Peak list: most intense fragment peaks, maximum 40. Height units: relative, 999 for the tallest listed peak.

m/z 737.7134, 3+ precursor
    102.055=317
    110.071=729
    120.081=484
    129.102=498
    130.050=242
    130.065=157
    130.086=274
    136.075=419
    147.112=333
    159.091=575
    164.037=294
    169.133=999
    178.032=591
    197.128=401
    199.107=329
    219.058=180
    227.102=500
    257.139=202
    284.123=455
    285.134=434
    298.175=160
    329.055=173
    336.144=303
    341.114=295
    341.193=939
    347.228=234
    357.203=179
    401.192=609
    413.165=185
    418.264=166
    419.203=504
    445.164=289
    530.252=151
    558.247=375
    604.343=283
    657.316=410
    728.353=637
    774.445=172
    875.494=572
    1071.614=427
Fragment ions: {"147.112": "y1", "347.228": "y3", "418.264": "y4", "604.343": "y5", "774.445": "y7", "875.494": "y8", "1071.614": "y10", "285.134": "b2", "445.164": "b3", "558.247": "b4", "657.316": "b5", "728.353": "b6", "129.102": "y1-H2O", "130.086": "y1-NH3", "257.139": "a2", "530.252": "a4", "169.133": "PV-CO internal", "197.128": "PV internal", "199.107": "PE-CO internal", "227.102": "PE internal", "284.123": "PEG internal", "298.175": "PVT internal", "413.165": "PEGE internal", "102.055": "immonium E", "110.071": "immonium H", "120.081": "immonium F", "159.091": "immonium W"}
Possible sequences: {"HFC(+57.02)IVAPEGEPVTGIWASLK": 0.99}
Mods: carbamidomethylation on C3 | Theoretical neutral mass: 2210.1194 Da | Cleavages seen: 12 of 19 | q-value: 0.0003 | Source protein: Common salivary protein 1, isoform CRA_a (Csap1, A6HCN7) | Protein's organism: Rattus norvegicus | Neutral mass: 2210.118 Da

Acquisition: Sample origin: Rattus norvegicus. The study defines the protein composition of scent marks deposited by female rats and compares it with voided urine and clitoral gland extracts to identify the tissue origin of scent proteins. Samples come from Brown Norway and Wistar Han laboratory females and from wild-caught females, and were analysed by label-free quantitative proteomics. Proteins were cut into peptides with trypsin.